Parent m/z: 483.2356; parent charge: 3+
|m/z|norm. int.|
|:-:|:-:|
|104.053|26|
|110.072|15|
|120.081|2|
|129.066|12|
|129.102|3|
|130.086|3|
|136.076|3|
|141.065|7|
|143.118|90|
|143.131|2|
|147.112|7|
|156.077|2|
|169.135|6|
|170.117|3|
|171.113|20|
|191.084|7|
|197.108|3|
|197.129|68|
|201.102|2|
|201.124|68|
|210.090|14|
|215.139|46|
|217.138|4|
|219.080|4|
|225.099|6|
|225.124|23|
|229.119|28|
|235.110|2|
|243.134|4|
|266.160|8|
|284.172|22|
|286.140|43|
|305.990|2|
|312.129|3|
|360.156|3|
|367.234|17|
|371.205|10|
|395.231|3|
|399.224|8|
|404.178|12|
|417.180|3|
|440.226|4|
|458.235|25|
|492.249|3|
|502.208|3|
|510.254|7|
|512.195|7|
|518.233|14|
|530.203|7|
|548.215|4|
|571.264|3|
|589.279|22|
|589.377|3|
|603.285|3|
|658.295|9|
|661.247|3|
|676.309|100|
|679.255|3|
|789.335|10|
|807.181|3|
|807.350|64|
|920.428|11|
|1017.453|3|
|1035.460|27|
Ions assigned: 147.112 -> y(1), 284.172 -> y(2), 371.205 -> y(3), 458.235 -> y(4), 589.279 -> y(5), 676.309 -> y(6), 807.350 -> y(7), 404.178 -> y(7)²⁺, 920.428 -> y(8), 1035.460 -> y(9), 518.233 -> y(9)²⁺, 603.285 -> y(11)²⁺, 243.134 -> b(2), 129.102 -> y(1)-H2O, 130.086 -> y(1)-NH3, 266.160 -> y(2)-H2O, 440.226 -> y(4)-H2O, 571.264 -> y(5)-H2O, 286.140 -> y(5)-H2O²⁺, 658.295 -> y(6)-H2O, 789.335 -> y(7)-H2O, 1017.453 -> y(9)-H2O, 225.124 -> b(2)-H2O, 395.231 -> b(4)-H2O, 510.254 -> b(5)-H2O, 215.139 -> a(2), 143.118 -> int. LG-CO, 171.113 -> int. LG, 191.084 -> int. MS-CO, 201.124 -> int. ID-CO, 219.080 -> int. MS, 225.099 -> int. SH, 229.119 -> int. ID, 312.129 -> int. SSH, 399.224 -> int. LGID, 104.053 -> immonium M, 110.072 -> immonium H
Shortlist:
1. ELGIDLMSMSSHK: 99%
Mods: none
Calculated mass: 1446.6847 Da
Matched intensity: 80%
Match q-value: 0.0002
Protein: Cysteine desulfurase IscS (iscS2, Q18BE4)
Residues: 193-205
Residues whose order the peaks leave open: E1-L2, G3-I4

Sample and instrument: Organism: Clostridioides difficile 630. Sample conditions: strain: 630; material: spores; extract: total spore proteins, urea 8 M. Digestion protease: trypsin. The peptide ions were fragmented by HCD; the mass spectrometer was Q Exactive HF.